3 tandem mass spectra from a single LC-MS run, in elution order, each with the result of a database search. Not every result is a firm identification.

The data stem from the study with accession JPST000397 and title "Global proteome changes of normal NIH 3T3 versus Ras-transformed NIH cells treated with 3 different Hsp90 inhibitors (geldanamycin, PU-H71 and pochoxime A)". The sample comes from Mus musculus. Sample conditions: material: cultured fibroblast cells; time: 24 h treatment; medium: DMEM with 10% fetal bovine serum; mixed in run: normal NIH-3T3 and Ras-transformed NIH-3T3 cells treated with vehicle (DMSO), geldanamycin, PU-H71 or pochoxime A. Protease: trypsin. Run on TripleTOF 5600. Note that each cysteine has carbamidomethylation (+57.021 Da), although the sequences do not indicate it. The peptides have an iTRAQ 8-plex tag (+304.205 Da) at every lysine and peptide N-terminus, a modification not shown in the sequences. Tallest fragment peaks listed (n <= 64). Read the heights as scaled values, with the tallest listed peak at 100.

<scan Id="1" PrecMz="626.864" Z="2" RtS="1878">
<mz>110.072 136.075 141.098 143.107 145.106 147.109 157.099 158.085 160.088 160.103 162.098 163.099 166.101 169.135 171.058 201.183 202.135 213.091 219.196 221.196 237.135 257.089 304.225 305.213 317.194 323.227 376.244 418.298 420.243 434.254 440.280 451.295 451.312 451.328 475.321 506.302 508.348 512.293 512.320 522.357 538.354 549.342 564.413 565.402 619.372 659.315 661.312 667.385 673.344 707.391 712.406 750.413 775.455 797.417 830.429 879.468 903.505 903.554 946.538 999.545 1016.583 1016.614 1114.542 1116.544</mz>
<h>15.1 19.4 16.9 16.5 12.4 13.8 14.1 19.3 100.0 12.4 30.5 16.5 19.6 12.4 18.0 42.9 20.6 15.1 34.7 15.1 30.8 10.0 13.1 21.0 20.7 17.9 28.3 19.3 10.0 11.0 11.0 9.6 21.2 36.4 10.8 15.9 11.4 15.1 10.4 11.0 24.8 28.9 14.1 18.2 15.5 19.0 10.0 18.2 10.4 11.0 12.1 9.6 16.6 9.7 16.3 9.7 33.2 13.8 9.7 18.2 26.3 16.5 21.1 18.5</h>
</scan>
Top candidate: no reliable match

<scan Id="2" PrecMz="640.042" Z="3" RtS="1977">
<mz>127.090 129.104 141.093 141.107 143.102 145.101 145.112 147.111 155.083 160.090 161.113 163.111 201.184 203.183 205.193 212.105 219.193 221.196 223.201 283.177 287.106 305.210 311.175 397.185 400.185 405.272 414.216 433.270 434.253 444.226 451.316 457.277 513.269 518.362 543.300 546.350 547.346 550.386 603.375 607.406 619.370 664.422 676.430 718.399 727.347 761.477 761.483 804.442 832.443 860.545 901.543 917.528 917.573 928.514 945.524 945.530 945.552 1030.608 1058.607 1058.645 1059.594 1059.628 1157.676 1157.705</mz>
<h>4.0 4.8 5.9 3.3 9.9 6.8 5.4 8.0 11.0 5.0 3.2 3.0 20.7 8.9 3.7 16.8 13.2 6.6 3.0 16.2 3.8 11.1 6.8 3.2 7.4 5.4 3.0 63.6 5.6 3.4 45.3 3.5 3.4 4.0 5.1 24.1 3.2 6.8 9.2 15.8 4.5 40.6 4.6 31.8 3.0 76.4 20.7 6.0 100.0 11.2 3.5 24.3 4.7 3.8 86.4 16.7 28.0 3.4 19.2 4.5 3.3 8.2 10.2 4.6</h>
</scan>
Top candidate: unknown

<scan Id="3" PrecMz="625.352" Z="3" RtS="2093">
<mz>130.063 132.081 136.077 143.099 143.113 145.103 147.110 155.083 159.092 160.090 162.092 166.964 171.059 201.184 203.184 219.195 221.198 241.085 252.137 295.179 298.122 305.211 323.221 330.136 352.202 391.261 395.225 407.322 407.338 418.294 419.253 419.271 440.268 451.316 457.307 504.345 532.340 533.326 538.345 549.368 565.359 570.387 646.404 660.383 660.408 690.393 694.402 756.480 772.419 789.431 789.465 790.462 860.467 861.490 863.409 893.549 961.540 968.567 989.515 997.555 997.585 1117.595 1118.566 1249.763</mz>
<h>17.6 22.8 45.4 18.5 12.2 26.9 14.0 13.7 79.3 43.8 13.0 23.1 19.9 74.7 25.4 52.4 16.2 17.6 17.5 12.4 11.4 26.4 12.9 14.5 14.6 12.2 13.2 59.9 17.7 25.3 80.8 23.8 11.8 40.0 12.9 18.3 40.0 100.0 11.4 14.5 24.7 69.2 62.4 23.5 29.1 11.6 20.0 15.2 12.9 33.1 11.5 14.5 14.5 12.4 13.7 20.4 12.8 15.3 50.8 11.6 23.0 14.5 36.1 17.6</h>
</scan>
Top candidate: unidentified